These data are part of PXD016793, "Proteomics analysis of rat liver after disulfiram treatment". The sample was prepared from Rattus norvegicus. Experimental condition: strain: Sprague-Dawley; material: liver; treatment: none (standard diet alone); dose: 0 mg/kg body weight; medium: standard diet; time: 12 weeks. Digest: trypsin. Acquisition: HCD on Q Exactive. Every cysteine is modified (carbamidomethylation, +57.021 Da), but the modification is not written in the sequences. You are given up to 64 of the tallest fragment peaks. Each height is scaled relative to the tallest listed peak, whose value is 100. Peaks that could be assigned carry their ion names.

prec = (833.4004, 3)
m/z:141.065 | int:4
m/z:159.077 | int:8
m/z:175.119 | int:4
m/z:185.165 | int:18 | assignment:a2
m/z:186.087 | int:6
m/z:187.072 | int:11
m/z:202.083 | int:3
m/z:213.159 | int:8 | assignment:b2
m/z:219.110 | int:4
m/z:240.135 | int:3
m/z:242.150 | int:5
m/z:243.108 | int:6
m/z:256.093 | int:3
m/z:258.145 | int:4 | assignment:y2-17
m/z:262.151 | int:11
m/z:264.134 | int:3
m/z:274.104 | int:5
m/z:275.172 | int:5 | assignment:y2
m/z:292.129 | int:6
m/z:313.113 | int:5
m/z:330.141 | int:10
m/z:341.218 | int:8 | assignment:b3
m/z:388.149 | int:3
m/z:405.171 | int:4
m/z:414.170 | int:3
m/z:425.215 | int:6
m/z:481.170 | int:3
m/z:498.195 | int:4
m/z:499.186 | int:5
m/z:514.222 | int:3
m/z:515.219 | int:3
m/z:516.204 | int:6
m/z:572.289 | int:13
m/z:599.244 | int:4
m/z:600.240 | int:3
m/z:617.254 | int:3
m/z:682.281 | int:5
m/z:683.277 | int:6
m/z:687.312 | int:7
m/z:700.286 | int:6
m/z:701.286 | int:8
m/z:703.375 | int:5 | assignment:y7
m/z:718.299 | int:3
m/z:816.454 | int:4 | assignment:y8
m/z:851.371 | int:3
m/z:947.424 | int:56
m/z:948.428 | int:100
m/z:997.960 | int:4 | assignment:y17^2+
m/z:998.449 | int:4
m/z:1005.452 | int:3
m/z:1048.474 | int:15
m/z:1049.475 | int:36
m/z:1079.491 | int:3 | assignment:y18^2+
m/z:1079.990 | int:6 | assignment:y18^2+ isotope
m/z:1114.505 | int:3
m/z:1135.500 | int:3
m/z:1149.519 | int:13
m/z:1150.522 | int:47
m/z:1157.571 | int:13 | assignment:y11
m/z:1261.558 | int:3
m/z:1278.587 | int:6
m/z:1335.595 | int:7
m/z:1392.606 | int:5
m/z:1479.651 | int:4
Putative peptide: VLQYYQECEKPEDLGSANVQK - 90%
Modified residues: only the fixed ones; Calculated mass: 2497.1795 Da; Error: -0.1 ppm; Matched intensity: 14%; Cleavages seen: 7 of 20; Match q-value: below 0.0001; Neutral mass: 2497.179 Da; Residues the ladder does not order: V1-L2, Y5-K10, P11-D13, G15-V19, Q20-K21
Probably mixed in: GESGGQTTPYDFYSR, 2+, precursor 832.87. Ions: 175.119 y1, 187.072 b2, 262.151 y2, 274.104 b3, 388.149 b5, 425.215 y3, 516.204 b6, 617.254 b7, 687.312 y5, 718.299 b8, 947.424 y7, 1048.474 y8, 1149.519 y9